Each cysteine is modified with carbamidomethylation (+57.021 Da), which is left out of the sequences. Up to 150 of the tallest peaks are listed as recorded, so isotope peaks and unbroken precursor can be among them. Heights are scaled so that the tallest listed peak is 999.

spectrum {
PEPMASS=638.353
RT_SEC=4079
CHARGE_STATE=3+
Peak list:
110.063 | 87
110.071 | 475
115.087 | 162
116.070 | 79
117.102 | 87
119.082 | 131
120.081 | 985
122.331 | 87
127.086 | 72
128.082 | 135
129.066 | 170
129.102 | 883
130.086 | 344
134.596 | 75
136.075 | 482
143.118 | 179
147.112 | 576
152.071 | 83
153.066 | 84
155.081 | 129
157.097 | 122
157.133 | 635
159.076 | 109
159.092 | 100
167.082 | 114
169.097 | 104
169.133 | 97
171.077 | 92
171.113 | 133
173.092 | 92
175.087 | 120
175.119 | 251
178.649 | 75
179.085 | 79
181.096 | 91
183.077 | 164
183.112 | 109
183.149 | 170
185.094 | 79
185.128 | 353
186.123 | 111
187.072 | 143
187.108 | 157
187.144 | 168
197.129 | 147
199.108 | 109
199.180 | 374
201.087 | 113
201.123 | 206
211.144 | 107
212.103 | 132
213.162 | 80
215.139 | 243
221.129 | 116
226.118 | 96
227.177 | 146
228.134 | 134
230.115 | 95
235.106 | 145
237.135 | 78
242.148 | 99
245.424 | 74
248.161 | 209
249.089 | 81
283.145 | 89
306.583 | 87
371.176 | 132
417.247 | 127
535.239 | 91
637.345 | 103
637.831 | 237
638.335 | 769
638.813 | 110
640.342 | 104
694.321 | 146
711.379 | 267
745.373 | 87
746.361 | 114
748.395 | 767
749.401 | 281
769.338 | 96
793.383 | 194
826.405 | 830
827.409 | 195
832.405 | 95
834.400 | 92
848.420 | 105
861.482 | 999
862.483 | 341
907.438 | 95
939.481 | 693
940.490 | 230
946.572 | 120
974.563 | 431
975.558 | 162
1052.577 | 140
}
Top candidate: FRTLTELILDAQEHVK, 90%
Mods: none
Chemical formula: C86H141N23O26
Calculated mass: 1912.0418 Da
Cleavages seen: 7 of 15
Neutral mass: 1912.037 Da
Residues the ladder does not order: F1-E6, Q12-V15
Fragment assignments: 110.07: imm H; 120.08: imm F; 129.10: y1-H2O; 130.09: y1-NH3; 147.11: y1; 640.34: y5; 711.38: y6; 748.40: b6; 749.40: b6 iso1; 826.41: y7; 827.41: y7 iso1; 861.48: b7; 862.48: b7 iso1; 939.48: y8; 940.49: y8 iso1; 946.57: a8; 974.56: b8; 975.56: b8 iso1; 1052.58: y9

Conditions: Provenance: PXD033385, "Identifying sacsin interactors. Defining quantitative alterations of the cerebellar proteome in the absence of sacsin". The study's record names Homo sapiens and Mus musculus. Conditions of this sample: strain: C57BL/6; material: cerebellum; genotype: Sacs knockout; extract: whole tissue lysate (8 M urea); method: Orbitrap Exploris 480. Enzyme: trypsin. Tandem mass spectra were obtained by HCD.